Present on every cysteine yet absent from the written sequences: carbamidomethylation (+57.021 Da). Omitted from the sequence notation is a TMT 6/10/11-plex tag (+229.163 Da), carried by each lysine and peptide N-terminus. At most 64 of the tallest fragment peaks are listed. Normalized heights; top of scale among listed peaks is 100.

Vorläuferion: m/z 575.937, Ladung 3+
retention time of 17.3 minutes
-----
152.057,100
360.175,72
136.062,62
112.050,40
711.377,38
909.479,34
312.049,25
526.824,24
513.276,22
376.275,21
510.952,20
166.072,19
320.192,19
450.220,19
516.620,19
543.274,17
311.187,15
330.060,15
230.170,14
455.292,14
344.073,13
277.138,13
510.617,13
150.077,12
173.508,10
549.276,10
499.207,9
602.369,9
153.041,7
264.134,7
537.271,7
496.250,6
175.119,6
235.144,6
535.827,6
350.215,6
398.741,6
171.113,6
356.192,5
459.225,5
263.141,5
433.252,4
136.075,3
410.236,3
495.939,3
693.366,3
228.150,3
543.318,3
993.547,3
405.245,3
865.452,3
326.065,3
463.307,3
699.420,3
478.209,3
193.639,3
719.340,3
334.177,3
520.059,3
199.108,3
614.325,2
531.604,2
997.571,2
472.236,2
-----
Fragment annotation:
- y1 +R, 175.119
- y5, 513.276
- y6 +T, 614.325
- y7 +P, 711.377
- y7++, 356.192
- y9 +PT, 909.479
- b1++ +R, 193.639
- b2++ +S[Phospho], 277.138
- y5-NH3, 496.250
- y7-H2O, 693.366
- b2-H3PO4, 455.292
- b2-H3PO4++, 228.150
- b4-H3PO4, 719.340
- b4-H3PO4++, 360.175
- b6-H3PO4++, 459.225
- b6-H2O++, 499.207
- parent-H3PO4+++, 543.274
- intact tag, 230.170
Putative IDs:
* RS[Phospho]PS[Phospho]PTPTPGPSR (0.99)
Mods: phosphorylation on S2 and phosphorylation on S4
Molecular formula: C64[13C]4H115N20[15N]O27P2
Theoretical neutral mass: 1724.7851 Da
Bonds covered: 7 of 12
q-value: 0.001
Protein match: Histone H3-like centromeric protein A (CENPA, P49450)
Position in protein: 16-28
Species: Homo sapiens
Neutral mass: 1724.789 Da
Residues whose order the peaks leave open: P3-S4, P5-T6, P9-S12

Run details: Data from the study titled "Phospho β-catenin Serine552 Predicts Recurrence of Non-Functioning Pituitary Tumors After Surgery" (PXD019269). The origin of the sample is Homo sapiens. Phosphoproteomic comparison of non-functioning pituitary neuroendocrine tumours grouped as non-invasive/non-recurrent, invasive and recurrent, aiming to find phosphorylation markers of recurrence after surgery. Tumour lysates were pooled per subgroup, TMT 4-plex labelled, combined, fractionated into 12 fractions and each fraction run in duplicate. Sample conditions: material: pituitary tumour tissue; clinical group: non-functioning pituitary tumour; extract: TiO2 phosphopeptide enrichment; tmt channels: non-invasive/non-recurrent (126), invasive (127, 129), recurrent (130); fraction: bRPLC fraction 9. Proteins were subjected to digestion with trypsin. The spectra come from LTQ Orbitrap, and fragmentation was by HCD.